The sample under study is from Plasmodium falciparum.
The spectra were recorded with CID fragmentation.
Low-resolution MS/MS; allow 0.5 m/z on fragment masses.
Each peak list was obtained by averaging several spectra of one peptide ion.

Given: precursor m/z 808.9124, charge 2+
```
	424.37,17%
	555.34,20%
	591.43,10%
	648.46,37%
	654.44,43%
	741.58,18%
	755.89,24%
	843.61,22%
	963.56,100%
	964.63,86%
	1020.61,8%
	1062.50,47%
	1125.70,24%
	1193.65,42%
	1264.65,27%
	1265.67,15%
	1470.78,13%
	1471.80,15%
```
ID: GPVVAMVWEGVDMVK (prob. 0.99)
PTMs: none
Elemental formula: C73H117N17O20S2
Share of listed intensity explained: 69%
Cleavages seen: 8 of 14
Matched peaks: 591.43 (y5), 648.46 (y6), 963.56 (y8), 1062.50 (y9), 1193.65 (y10), 1264.65 (y11), 424.37 (b5), 555.34 (b6), 654.44 (b7), 1125.70 (b11), 1470.78 (b14), 1265.67 (y11 iso1)